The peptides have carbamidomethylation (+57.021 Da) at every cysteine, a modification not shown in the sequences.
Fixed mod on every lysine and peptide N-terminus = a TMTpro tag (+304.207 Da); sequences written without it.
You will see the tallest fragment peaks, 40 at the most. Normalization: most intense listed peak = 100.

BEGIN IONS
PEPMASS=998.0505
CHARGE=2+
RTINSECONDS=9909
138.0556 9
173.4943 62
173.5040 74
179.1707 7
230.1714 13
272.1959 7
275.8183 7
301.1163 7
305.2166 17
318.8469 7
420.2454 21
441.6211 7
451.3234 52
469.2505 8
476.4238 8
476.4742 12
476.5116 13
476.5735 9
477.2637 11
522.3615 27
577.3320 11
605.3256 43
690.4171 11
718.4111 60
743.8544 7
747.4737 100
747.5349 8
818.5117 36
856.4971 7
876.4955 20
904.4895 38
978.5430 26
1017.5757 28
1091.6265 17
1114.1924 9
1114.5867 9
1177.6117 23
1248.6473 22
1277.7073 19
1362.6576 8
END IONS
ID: DGQLWLCAPQAK, 99%
Calculated mass: 1994.0905 Da
Error: -2.0 ppm
Share of listed intensity explained: 66%
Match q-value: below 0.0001
Organism: Mus musculus
Precursor neutral mass: 1994.086 Da
Order not fixed by the main ion series: P9-Q10
Fragment matches:
| m/z | ion |
|---|---|
| 451.3234 | y1 |
| 522.3615 | y2 |
| 747.4737 | y4 |
| 818.5117 | y5 |
| 978.5430 | y6 |
| 1091.6265 | y7 |
| 1277.7073 | y8 |
| 420.2454 | b1 |
| 477.2637 | b2 |
| 605.3256 | b3 |
| 718.4111 | b4 |
| 904.4895 | b5 |
| 1017.5757 | b6 |
| 1177.6117 | b7 |
| 1248.6473 | b8 |
| 577.3320 | a3 |
| 690.4171 | a4 |
| 876.4955 | a5 |
| 305.2166 | intact tag |

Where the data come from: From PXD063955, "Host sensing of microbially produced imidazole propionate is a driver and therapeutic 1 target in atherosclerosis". The sample is from Mus musculus. Digestion of the proteins employed trypsin. Instrument = Orbitrap Fusion; fragmentation = HCD.